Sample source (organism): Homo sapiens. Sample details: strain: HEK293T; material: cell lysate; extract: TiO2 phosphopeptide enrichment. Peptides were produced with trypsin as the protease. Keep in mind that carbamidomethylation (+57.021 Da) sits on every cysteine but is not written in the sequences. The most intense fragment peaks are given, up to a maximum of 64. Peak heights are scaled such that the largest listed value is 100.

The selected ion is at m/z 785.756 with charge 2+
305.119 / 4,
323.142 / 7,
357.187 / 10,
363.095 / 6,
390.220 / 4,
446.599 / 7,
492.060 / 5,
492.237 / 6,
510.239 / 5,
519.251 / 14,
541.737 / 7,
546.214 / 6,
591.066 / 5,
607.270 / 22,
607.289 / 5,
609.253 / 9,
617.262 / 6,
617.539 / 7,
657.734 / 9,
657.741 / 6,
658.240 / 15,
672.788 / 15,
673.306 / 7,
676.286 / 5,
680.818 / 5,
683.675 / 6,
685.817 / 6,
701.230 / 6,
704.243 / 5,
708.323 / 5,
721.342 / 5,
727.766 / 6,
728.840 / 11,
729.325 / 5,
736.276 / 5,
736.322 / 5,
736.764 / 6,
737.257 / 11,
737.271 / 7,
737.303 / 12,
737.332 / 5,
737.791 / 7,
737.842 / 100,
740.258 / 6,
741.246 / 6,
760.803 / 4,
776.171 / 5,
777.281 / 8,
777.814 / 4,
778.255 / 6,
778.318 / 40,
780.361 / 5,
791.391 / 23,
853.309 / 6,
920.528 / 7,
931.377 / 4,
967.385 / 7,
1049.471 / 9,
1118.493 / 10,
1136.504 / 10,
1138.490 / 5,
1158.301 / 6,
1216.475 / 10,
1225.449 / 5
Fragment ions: y5+ at 519.251 | b3+ +SCD at 363.095 | y11-H3PO4+ at 1225.449 | prec-H3PO4++ at 736.764 | prec-H3PO4++ isotope at 737.271
Candidate: SCDS(+79.97)DEDYEASGR - 50% or SCDSDEDY(+79.97)EASGR - 30% or S(+79.97)CDSDEDYEASGR - 5%
Protein: Pleckstrin homology domain-containing family H member 2 (PLEKHH2, Q8IVE3)
Protein positions: 866-878
Measured neutral mass: 1569.497 Da